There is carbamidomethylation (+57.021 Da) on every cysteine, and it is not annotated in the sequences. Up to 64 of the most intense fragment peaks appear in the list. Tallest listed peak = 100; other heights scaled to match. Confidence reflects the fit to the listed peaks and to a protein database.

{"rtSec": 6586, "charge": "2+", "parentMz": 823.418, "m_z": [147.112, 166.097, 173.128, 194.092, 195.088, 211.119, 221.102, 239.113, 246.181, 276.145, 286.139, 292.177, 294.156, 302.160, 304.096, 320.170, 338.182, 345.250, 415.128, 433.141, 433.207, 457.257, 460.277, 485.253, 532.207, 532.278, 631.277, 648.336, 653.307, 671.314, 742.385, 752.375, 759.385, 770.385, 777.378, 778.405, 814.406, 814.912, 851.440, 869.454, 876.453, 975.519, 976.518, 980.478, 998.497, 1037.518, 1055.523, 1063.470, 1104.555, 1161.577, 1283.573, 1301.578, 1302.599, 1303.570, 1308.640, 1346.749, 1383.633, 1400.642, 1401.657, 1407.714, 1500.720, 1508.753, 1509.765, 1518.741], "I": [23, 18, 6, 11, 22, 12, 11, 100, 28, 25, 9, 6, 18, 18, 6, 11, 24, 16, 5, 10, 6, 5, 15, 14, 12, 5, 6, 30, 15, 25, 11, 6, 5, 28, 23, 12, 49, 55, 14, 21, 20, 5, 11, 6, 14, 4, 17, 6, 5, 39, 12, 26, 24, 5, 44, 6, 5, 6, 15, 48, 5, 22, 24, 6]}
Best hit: HTVFGEVVEGMDVVK
Confidence: 99%
Modified residues: none
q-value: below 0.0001
Protein match: Peptidyl-prolyl cis-trans isomerase (B9G79_17425, A0A1Z3NCP2)
Location: 171-185
Neutral mass: 1644.821 Da
Annotation: 147.112 y(1), 211.119 a(2), 221.102 b(2)-18, 239.113 b(2), 246.181 y(2), 286.139 internal-GEV, 304.096 internal-GMD, 320.170 b(3)-18, 338.182 b(3), 345.250 y(3), 433.141 internal-EGMD, 433.207 internal-VFGE, 457.257 a(4), 460.277 y(4), 485.253 b(4), 648.336 y(6), 653.307 b(6)-18, 671.314 b(6), 742.385 a(7), 752.375 b(7)-18, 770.385 b(7), 777.378 y(7), 814.406 parent-18(2+), 814.912 parent-17(2+), 851.440 b(8)-18, 869.454 b(8), 876.453 y(8), 975.519 y(9), 980.478 b(9)-18, 998.497 b(9), 1037.518 b(10)-18, 1055.523 b(10), 1104.555 y(10), 1161.577 y(11), 1283.573 b(12)-18, 1301.578 b(12), 1308.640 y(12), 1400.642 b(13), 1407.714 y(13), 1508.753 y(14), 1509.765 y(14)+i

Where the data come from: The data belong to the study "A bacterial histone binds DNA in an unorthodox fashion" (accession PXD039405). The sample: organism: Bdellovibrio bacteriovorus; material: cells; extract: whole cell extract; method: Q Exactive, HCD, 120 min gradient. Enzyme used for proteolysis: trypsin. Fragmentation was done with HCD.